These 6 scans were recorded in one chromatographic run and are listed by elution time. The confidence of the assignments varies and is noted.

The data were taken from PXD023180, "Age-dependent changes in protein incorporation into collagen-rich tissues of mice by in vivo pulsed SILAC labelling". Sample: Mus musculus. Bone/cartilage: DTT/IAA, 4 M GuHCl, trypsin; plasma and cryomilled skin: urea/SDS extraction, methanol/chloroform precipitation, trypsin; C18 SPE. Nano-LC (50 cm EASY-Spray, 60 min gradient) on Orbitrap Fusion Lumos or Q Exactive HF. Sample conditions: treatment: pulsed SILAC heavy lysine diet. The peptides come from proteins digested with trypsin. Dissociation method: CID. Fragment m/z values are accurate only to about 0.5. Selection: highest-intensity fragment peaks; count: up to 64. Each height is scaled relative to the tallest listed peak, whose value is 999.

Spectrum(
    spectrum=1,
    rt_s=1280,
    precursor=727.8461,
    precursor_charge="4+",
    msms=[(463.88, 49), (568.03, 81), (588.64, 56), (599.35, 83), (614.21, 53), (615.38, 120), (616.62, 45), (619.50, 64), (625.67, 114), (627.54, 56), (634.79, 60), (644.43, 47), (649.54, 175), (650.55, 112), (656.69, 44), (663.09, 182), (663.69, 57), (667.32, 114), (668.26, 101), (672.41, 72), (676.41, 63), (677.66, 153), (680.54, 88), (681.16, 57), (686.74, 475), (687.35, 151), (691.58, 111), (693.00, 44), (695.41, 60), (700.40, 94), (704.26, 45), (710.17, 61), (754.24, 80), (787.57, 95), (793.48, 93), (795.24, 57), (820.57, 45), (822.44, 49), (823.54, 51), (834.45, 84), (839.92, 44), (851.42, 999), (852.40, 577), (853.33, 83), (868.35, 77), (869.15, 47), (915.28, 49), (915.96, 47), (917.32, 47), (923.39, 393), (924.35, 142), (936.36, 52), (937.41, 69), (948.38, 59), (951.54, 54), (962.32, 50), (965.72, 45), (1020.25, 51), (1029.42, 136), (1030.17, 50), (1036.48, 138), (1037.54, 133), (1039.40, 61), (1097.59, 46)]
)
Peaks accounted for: {"667.32": "y6", "754.24": "y7 +S", "851.42": "y8 +P", "1036.48": "y10 +GQ", "923.39": "b9", "1097.59": "b11 +SS", "691.58": "b13(2+) +RQ", "1029.42": "b20(2+)", "686.74": "b20(3+)", "834.45": "y8-NH3", "852.40": "y8 M+1", "924.35": "b9 M+1"}
Candidate peptides:
- GRPQGPSQDSSRQPQAGHGQPSQSGYGR via the M+1 peak (confidence 0.80)

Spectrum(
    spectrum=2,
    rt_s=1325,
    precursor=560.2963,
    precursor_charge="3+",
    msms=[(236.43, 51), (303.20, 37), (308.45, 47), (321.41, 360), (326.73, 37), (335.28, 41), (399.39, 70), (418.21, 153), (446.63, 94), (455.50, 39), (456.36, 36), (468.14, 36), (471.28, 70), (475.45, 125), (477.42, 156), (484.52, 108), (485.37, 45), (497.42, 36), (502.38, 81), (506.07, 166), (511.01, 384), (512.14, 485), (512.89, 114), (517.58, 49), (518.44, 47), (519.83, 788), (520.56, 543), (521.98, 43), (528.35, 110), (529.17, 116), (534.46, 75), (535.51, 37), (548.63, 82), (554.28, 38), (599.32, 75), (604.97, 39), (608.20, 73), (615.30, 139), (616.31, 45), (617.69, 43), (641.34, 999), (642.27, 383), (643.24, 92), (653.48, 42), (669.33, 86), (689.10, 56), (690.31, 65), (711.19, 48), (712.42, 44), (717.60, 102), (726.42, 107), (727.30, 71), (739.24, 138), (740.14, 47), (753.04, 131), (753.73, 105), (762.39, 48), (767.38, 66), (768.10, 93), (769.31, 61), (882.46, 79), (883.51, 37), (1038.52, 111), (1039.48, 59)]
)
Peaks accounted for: {"303.20": "y3 +GAR", "502.38": "y6 +GAA", "599.32": "y7 +P", "882.46": "y10 +P[+15.9949]GL", "1038.52": "y11 +R", "519.83": "y11(2+)", "548.63": "y12(2+) +G", "418.21": "y13(3+) +R", "641.34": "b7", "321.41": "b7(2+)", "484.52": "b10(2+) +RP[+15.9949]G", "653.48": "b14(2+)", "689.10": "b15(2+) +A", "717.60": "b16(2+) +G", "753.04": "b17(2+) +A", "446.63": "b9-H2O(2+)", "475.45": "b10-H2O(2+)", "642.27": "b7 M+1", "883.51": "y10 M+1", "1039.48": "y11 M+1"}
Candidate peptides:
- GAP[+15.9949]GERGRP[+15.9949]GLPGAAGAR (confidence 0.40)
- GAP[+15.9949]GERGRPGLP[+15.9949]GAAGAR (confidence 0.10)

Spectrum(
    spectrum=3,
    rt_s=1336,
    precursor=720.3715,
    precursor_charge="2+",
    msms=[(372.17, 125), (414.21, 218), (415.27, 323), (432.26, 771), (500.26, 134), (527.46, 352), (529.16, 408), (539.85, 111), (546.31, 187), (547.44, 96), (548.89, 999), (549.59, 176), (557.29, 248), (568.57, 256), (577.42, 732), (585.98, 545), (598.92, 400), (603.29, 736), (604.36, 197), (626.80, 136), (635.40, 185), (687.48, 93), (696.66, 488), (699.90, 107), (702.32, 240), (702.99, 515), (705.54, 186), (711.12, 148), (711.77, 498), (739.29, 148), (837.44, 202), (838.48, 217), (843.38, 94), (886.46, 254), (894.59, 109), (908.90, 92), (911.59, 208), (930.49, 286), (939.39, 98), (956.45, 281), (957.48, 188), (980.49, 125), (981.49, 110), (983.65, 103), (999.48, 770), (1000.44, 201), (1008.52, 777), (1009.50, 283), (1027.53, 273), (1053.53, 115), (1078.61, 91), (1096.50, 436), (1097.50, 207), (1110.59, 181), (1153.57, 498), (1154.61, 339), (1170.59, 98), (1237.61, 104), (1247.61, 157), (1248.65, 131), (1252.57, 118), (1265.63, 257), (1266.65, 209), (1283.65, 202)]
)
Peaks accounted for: {"432.26": "y4", "546.31": "y5 +N", "603.29": "y6 +G", "557.29": "y11(2+)", "1170.59": "y12 +G", "585.98": "y12(2+)", "635.40": "y13(2+) +V", "837.44": "b9", "894.59": "b10 +G", "1008.52": "b11 +N", "1265.63": "b14 +P[+15.9949]GS", "414.21": "y4-H2O", "886.46": "y9-NH3", "1252.57": "y13-NH3", "1247.61": "b14-H2O", "711.77": "precursor-H2O(2+)", "604.36": "y6 M+1", "1009.50": "b11 M+1", "1266.65": "b14 M+1"}
Candidate peptides:
- GLVGPP[+15.9949]GSRGNP[+15.9949]GSR (confidence 0.60)
- GLVGP[+15.9949]PGSRGNP[+15.9949]GSR (confidence 0.10)

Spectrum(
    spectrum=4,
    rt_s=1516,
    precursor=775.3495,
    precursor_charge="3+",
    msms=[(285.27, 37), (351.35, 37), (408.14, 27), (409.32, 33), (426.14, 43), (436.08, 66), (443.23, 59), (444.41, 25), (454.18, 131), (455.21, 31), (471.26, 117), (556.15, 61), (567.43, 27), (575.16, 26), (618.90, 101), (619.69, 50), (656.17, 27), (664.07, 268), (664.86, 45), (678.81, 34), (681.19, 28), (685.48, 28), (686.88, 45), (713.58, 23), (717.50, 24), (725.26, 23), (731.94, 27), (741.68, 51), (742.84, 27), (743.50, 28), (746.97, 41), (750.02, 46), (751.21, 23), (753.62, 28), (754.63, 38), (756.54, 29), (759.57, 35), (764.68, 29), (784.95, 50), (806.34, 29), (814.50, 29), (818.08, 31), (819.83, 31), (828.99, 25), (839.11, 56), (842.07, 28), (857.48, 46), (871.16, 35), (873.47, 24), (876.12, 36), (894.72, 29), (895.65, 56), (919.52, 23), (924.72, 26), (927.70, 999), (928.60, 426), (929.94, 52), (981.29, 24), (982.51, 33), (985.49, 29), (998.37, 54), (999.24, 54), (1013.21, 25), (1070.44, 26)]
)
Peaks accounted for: no assignments
Candidate peptides: no peptide assigned

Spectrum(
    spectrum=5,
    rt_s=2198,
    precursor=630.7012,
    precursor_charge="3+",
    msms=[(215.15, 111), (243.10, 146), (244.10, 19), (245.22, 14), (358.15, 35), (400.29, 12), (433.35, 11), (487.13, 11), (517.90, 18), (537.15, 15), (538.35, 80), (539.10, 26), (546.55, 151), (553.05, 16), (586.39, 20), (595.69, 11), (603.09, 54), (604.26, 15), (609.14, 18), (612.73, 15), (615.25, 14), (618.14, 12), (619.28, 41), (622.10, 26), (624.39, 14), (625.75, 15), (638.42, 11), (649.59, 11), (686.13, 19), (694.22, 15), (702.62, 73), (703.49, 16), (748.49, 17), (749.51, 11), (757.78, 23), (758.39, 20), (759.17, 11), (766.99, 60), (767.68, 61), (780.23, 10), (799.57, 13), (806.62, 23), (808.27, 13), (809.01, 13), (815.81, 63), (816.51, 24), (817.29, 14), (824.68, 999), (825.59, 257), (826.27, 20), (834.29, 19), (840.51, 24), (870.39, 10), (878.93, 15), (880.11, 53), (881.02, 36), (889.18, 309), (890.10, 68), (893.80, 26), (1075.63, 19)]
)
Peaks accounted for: {"546.55": "y9(2+)", "603.09": "y10(2+) +L", "702.62": "y12(2+) +QA", "766.99": "y13(2+) +E", "824.68": "y14(2+) +D", "889.18": "y15(2+) +E", "243.10": "b2 +IE", "358.15": "b3 +D", "538.35": "y9-NH3(2+)", "880.11": "y15-H2O(2+)", "215.15": "a2"}
Candidate peptides:
- IEDEQALGMQLQK[+6.0201]K[+6.0201]IK[+6.0201] (confidence 0.99)

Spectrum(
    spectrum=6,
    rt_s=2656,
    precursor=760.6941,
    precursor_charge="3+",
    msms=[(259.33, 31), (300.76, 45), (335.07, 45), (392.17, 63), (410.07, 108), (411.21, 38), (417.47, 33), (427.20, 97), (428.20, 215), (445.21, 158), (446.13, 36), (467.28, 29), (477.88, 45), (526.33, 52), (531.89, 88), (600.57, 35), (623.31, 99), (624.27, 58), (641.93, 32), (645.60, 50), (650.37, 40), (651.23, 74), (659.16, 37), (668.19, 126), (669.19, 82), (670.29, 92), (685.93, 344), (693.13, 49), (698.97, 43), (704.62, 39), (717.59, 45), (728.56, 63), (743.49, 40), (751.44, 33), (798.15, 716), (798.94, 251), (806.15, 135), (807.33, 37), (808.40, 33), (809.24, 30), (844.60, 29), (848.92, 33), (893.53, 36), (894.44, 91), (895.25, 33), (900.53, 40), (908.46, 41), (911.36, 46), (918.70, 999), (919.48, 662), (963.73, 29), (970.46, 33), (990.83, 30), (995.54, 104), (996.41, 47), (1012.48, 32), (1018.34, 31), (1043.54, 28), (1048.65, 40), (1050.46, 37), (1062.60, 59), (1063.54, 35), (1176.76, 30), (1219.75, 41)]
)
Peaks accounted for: {"908.46": "y10", "1062.60": "y12 +PG", "531.89": "y12(2+)", "798.15": "y18(2+)", "911.36": "b11", "995.54": "b23(2+)", "623.31": "y7-H2O", "668.19": "b8-H2O", "894.44": "b11-NH3", "427.20": "b5-H2O or y5-H2O", "428.20": "y5-NH3 or b5-NH3", "445.21": "y5 or b5", "918.70": "y21(2+) or b21(2+)", "895.25": "b11-NH3 M+1"}
Candidate peptides:
- GENGSP[+15.9949]GAPGAP[+15.9949]GHPGPP[+15.9949]GPVGPSGK (confidence 0.25)
- GENGSP[+15.9949]GAPGAP[+15.9949]GHP[+15.9949]GPPGPVGPSGK (confidence 0.05)